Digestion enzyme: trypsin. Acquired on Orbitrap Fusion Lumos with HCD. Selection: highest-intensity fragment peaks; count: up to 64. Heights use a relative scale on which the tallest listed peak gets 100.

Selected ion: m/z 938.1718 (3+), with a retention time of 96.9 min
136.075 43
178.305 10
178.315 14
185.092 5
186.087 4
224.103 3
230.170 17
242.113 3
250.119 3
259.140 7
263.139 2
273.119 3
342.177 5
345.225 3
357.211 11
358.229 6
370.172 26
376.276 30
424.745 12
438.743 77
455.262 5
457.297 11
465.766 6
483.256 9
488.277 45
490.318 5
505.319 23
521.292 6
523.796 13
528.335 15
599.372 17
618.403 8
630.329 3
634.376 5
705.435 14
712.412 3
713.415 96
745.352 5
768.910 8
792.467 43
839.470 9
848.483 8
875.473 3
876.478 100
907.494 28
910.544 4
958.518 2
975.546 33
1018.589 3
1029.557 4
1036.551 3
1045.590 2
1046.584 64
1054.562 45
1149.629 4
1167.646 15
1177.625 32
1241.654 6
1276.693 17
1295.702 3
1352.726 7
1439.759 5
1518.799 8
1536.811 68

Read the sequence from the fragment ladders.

At charge 3+, a precursor m/z of 938.1718 gives a neutral mass of 2811.494 Da.

y ladder as read from the C-terminus, with water plus a proton (19.018) as the base:
y1 376.276: +357.258 = K(+229.16)
y2 505.319: +129.043 = E
y3 618.403: +113.084 = L/I
y4 705.435: +87.032 = S
y5 792.467: +87.032 = S
y6 907.494: +115.027 = D
y7 1054.562: +147.068 = F
y8 1167.646: +113.084 = L/I
y9 1295.702: +128.056 = Q
y10 1352.726: +57.024 = G
y11 1439.759: +87.033 = S
y12 1536.811: +97.052 = P
How far from the last y ion to MH+? 1275.69 = a gap, not read here

b ladder, starting at 1.007 for a proton, read from the N-terminus:
b1 358.229: +357.222 = Q with the terminal +229.16
b2 457.297: +99.068 = V
b3 528.335: +71.038 = A
b4 599.372: +71.037 = A
b5 713.415: +114.043 = N
b6 876.478: +163.063 = Y
b7 975.546: +99.068 = V
b8 1046.584: +71.038 = A
b9 1177.625: +131.041 = M
b10 1276.693: +99.068 = V

The peptide [+229.1629]-QVAANYVAMVPSGQIFDSSLEK[+229.1629] is the match, with a theoretical mass of 2811.488 Da. The steps do not tell L from I, so the letters chosen there are not shown by the ladders.

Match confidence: firm, 99%
Peaks accounted for: 136.075 immonium Y | 185.092 int(PS) | 186.087 int(AN) | 224.103 int(PSG-H2O) | 230.170 tag ion | 242.113 int(PSG) | 263.139 int(YV) | 273.119 int(SGQ) | 358.229 b1 | 370.172 int(PSGQ) | 376.276 y1 | 457.297 b2 | 483.256 int(PSGQI) | 505.319 y2 | 528.335 b3 | 599.372 b4 | 618.403 y3 | 630.329 int(PSGQIF) | 705.435 y4 | 713.415 b5 | 768.910 y12²⁺ | 792.467 y5 | 848.483 a6 | 876.478 b6 | 907.494 y6 | 958.518 b7-NH3 | 975.546 b7 | 1018.589 a8 | 1029.557 b8-NH3 | 1036.551 y7-H2O | 1046.584 b8 | 1054.562 y7 | 1149.629 y8-H2O | 1167.646 y8 | 1177.625 b9 | 1276.693 b10 | 1295.702 y9 | 1352.726 y10 | 1439.759 y11 | 1518.799 y12-H2O | 1536.811 y12